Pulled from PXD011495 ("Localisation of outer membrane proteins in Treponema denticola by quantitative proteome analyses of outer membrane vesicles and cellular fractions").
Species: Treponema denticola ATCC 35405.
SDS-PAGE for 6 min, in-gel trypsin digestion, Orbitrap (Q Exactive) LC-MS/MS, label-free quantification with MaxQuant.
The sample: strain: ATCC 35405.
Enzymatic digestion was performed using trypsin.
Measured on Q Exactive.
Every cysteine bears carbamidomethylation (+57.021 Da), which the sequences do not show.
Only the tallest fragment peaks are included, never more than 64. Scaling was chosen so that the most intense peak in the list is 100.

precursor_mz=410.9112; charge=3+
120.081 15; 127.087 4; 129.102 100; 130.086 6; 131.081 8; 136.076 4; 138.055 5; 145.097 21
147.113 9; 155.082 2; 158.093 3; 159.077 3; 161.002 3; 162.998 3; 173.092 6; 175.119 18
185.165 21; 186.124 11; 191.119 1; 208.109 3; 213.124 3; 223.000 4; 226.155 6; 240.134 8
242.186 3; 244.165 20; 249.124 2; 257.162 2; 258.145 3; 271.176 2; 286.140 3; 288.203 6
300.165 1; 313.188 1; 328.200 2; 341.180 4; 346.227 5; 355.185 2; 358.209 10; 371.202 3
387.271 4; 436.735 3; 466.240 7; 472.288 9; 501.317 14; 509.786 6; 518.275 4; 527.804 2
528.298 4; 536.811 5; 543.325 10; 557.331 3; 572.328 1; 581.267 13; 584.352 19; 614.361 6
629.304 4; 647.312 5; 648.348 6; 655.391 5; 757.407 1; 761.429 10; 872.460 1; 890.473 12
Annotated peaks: 147.113 [y1] | 244.165 [y2] | 358.209 [y3] | 543.325 [y5] | 614.361 [y6] | 761.429 [y7] | 890.473 [y8] | 509.786 [y9(2+)] | 129.102 [y1-18] | 130.086 [y1-17] | 226.155 [y2-18] | 341.180 [y3-17] | 872.460 [y8-18] | 436.735 [y8-18(2+)] | 185.165 [a2] | 257.162 [int. AGK] | 300.165 [int. GKN] | 371.202 [int. AGKN] | 120.081 [Imm-F]
Call: VIKEFAGKNPK - 0.99
PTMs: none | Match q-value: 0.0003 | Protein match: Outer membrane hemin-binding protein A (TDE_2056, Q73L10) | Protein positions: 251-261 | Taxon: Treponema denticola | Stretches of unproven order: V1-I2, G7-K8